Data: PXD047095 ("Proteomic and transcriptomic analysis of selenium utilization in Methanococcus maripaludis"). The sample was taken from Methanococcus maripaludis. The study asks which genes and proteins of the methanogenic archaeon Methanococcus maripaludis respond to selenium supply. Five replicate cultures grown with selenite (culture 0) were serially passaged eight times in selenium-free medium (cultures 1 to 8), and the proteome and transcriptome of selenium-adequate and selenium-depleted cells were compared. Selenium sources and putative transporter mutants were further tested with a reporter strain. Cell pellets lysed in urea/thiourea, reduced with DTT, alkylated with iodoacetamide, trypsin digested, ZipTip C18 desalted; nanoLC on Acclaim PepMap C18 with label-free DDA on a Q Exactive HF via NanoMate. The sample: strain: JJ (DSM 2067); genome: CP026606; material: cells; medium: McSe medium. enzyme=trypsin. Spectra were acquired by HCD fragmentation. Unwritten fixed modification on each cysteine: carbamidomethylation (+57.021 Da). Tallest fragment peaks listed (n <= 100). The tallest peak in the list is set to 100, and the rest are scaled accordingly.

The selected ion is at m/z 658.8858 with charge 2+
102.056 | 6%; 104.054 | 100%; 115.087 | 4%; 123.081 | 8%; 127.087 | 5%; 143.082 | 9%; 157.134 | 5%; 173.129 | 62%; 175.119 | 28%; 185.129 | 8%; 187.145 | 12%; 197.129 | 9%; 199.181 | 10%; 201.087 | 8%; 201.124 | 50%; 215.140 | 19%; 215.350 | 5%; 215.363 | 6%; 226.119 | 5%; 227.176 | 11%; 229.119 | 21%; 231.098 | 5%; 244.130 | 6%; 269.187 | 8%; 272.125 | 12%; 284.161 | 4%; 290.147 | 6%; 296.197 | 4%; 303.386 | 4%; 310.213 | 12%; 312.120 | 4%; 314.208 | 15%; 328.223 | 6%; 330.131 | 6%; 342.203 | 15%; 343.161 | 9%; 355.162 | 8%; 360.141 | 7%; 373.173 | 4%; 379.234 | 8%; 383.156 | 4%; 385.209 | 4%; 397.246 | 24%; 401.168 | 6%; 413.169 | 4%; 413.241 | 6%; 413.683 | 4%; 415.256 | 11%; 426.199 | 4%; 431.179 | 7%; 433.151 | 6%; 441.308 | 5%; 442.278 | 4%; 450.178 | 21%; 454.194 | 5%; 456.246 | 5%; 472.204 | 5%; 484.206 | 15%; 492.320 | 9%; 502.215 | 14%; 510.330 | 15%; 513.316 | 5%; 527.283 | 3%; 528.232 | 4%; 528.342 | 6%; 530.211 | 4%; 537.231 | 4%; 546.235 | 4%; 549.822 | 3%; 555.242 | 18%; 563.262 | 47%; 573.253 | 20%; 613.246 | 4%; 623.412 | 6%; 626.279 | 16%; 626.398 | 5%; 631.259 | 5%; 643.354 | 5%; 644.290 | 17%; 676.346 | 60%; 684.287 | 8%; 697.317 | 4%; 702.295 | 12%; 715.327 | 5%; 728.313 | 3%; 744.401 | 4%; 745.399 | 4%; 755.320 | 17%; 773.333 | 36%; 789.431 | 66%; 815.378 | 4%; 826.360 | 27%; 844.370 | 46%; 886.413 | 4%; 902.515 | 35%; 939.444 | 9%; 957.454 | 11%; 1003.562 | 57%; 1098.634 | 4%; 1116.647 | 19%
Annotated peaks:
mz,ion
173.13,a2
175.12,y1
187.15,int. LT-CO
197.13,int. LT-H2O
199.18,int. LL-CO
201.12,b2
215.14,int. LT
227.18,int. LL
290.15,y2
296.20,b3-H2O
310.21,int. LLT-H2O
314.21,b3
328.22,int. LLT
397.25,b4-H2O
415.26,b4
433.15,y3-NH3
441.31,int. LLTL
450.18,y3
510.33,b5-H2O
528.34,b5
546.24,y4-NH3
549.82,y9-H2O^2+
563.26,y4
623.41,b6-H2O
676.35,y5
789.43,y6
902.52,y7
1003.56,y8
1098.63,y9-H2O
1116.65,y9
Candidate: SLLTLLLLCDR [almost certain]
Calculated monoisotopic mass: 1315.7534 Da
Precursor error: +2.8 ppm
Cleavages seen: 9 of 10
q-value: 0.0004
Precursor neutral mass: 1315.757 Da
Residues the ladder does not order: S1-L2